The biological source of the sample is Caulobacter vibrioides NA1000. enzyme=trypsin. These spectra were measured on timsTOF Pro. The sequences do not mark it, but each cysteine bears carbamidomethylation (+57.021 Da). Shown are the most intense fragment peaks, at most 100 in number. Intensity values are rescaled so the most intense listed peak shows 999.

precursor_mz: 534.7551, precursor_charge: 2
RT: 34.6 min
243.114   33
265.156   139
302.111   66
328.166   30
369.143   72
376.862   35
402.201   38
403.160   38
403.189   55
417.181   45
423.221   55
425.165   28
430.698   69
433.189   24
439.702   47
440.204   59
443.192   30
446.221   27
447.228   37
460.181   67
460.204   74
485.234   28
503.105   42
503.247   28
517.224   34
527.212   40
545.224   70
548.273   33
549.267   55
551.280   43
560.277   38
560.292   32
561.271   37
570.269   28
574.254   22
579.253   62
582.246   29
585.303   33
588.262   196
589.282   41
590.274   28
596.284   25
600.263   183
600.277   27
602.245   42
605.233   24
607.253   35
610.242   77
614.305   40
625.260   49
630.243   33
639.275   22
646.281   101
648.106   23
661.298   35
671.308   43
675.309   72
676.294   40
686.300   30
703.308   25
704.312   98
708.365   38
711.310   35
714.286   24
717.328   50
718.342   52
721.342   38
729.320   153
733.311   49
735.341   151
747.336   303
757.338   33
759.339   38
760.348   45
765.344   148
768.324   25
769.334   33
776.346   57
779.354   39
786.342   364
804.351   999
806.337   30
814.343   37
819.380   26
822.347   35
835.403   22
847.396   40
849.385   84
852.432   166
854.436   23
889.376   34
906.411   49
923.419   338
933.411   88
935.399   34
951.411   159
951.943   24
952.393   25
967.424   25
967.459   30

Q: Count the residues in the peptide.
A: Its length is 9 residues.

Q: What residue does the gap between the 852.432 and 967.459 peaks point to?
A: Observed 115.027, residue mass 115.027, matched to aspartate (D).

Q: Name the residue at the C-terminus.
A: That is valine (V).

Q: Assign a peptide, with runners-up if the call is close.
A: {"TDKDWTGFV": "near certain"}

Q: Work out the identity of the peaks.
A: 265.156 -> y2, 423.221 -> y4, 852.432 -> y7, 967.459 -> y8, 460.204 -> b4, 646.281 -> b5, 747.336 -> b6, 804.351 -> b7, 951.411 -> b8, 835.403 -> y7-NH3, 729.320 -> b6-H2O, 786.342 -> b7-H2O, 933.411 -> b8-H2O, 923.419 -> a8, 403.160 -> DWT internal, 460.181 -> DWTG internal

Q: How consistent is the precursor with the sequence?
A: Error in ppm: +3.1 (calculated m/z 534.7535).

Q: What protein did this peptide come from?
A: Outer membrane protein (CCNA_03609, A0A0H3CCM9), residues 61 to 69.

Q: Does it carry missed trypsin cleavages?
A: Uncut after K3; total 1.